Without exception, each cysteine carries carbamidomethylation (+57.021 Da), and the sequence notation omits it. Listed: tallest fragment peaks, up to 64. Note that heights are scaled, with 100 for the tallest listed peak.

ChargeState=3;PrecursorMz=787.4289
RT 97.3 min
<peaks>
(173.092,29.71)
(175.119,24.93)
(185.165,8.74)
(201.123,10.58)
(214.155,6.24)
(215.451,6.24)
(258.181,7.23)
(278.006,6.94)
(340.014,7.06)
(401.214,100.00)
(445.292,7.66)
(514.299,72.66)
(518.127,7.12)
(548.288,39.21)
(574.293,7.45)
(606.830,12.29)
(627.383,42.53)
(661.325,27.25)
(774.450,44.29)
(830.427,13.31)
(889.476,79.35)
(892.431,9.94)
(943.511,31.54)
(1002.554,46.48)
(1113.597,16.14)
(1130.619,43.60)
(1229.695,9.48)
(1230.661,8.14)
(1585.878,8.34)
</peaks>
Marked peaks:
175.119  y1 +R
401.214  y3 +PE
514.299  y4 +L
627.383  y5 +L
774.450  y6 +F
889.476  y7 +D
1002.554  y8 +L
1130.619  y9 +Q
1229.695  y10 +V
173.092  b2 +TA
830.427  b8
943.511  b9 +L
1230.661  b12 +STV
606.830  b12-H2O++
258.181  a3
201.123  internal LS
Candidates, best first:
#1 TAIGKEETLSTVQLDFLLPER | firm
Theoretical neutral mass: 2359.2635 Da
Mass error: +0.6 ppm
Share of listed intensity explained: 78%
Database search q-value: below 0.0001
Species: Bacillus subtilis
Precursor neutral mass: 2359.265 Da

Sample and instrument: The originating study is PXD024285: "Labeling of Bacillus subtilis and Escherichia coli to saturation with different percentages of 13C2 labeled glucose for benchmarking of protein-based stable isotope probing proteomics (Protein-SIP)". The study's record names Escherichia coli and Bacillus subtilis subsp. subtilis 6051-HGW. Cleavage enzyme: trypsin. Mass spectrometer: Q Exactive Plus. Fragmentation method: HCD.